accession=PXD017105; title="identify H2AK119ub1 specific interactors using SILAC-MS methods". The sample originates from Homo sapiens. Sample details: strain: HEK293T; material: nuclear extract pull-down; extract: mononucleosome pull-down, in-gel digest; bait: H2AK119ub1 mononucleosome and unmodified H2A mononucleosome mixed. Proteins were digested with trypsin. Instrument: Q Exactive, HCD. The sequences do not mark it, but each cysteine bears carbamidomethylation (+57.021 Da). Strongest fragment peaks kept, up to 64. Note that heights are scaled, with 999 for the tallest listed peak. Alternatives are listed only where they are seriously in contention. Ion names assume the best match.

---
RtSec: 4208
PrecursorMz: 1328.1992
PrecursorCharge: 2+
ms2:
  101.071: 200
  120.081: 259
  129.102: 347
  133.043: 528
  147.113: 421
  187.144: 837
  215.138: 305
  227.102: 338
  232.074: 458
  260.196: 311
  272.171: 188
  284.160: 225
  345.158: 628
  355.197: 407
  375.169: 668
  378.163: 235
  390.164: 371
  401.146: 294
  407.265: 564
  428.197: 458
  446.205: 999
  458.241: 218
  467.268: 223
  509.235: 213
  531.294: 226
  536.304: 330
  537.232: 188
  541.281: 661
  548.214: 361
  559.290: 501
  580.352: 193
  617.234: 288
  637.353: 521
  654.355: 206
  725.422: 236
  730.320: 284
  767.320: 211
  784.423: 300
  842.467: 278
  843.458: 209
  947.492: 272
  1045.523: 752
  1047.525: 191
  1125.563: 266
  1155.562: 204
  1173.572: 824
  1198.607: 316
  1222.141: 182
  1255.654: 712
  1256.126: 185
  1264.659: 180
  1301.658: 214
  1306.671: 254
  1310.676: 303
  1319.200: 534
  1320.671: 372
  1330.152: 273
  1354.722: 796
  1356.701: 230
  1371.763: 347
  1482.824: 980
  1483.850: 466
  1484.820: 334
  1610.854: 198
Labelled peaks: {"147.11": "y1", "260.20": "y2", "407.27": "y3", "536.30": "y4", "637.35": "y5", "784.42": "y6", "947.49": "y7", "1173.57": "y9", "215.14": "b2", "375.17": "b3", "446.21": "b4", "559.29": "b5", "1045.52": "b9", "1255.65": "b11", "1354.72": "b12", "1482.82": "b13", "1198.61": "b20^2", "129.10": "y1-18", "1155.56": "y9-18", "428.20": "b4-18", "541.28": "b5-18", "654.36": "b6-18", "1125.56": "b10-17", "187.14": "a2", "531.29": "a5", "1319.20": "parent-18^2", "227.10": "int PE", "232.07": "int CA", "345.16": "int ICA", "355.20": "int KPE", "378.16": "int FTE", "390.16": "int PEY", "458.24": "int ICAL", "537.23": "int PEYF", "767.32": "int PEYFTE", "120.08": "imm. F", "133.04": "imm. C(cam)"}
Candidate: TICALICGRPIVKPEYFTEFLK
Est. probability: 99%
PTMs: only the fixed ones | Molecular formula: C123H195N29O32S2 | Theoretical neutral mass: 2654.3964 Da | Share of listed intensity explained: 71% | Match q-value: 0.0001